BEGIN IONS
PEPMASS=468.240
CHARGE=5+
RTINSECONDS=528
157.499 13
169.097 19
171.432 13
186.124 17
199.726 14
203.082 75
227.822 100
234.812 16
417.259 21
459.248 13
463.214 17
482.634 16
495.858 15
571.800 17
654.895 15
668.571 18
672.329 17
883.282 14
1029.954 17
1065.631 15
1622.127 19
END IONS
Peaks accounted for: 417.259 [y4], 571.800 [y11++], 672.329 [y13++ +NS], 186.124 [a2]
First choice: NVPAVDGIVENSPEHAGPHGGKR (0.60)
Precursor neutral mass: 2336.164 Da

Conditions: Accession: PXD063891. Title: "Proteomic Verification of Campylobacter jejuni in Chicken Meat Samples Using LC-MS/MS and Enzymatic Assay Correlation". The biological source of the sample is Campylobacter jejuni. Bacterial colonies isolated from retail chicken meat, screened with a chromogenic hippuricase assay for Campylobacter jejuni, were analysed by shotgun proteomics to verify species identity. Isolates with both positive and negative enzymatic results were included. Recorded for this sample: material: bacterial colonies isolated from retail chicken meat; medium: selective agar, microaerobic, 37 °C; extract: whole-cell lysate, in-gel trypsin digest. Digestion: trypsin. The mass spectrometer used for acquisition was Orbitrap Exploris 240.